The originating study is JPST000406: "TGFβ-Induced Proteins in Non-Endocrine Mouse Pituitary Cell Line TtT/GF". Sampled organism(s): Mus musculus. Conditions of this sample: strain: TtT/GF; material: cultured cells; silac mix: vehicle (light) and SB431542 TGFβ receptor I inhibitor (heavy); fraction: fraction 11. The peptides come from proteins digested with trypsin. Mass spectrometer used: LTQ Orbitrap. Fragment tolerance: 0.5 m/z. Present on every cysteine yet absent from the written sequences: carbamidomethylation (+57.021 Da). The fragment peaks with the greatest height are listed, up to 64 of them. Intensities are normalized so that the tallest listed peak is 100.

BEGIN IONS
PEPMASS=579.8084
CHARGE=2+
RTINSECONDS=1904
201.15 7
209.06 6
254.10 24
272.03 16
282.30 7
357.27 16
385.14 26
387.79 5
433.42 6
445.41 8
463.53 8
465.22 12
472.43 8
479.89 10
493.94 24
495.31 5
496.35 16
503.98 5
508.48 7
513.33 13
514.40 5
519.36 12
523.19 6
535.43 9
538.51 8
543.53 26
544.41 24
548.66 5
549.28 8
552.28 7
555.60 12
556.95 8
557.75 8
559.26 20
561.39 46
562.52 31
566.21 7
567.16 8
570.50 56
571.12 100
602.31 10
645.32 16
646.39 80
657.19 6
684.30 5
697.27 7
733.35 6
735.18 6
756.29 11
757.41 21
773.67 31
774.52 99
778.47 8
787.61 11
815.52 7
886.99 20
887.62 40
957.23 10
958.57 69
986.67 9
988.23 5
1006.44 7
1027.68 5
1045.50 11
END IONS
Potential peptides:
1. LSALQSNYEK[+6.0201], probability 99%
Modified residues: a heavy SILAC label on K10
Calculated mass: 1157.6024 Da
Share of listed intensity explained: 56%
Cleavages seen: 9 of 9
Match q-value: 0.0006
Measured neutral mass: 1157.602 Da
Order not fixed by the main ion series: none
Labelled peaks: 282.30 y2 +EK[+6.0201] | 445.41 y3 +Y | 559.26 y4 +N | 646.39 y5 +S | 774.52 y6 +Q | 387.79 y6 2+ | 887.62 y7 +L | 958.57 y8 +A | 479.89 y8 2+ | 1045.50 y9 +S | 523.19 y9 2+ | 201.15 b2 +LS | 272.03 b3 +A | 385.14 b4 +L | 513.33 b5 +Q | 1006.44 b9 | 756.29 y6-H2O | 757.41 y6-NH3 | 1027.68 y9-H2O | 254.10 b3-H2O | 495.31 b5-H2O | 496.35 b5-NH3 | 697.27 b7-NH3 | 357.27 a4 | 571.12 p-H2O 2+ | 514.40 b5 M+1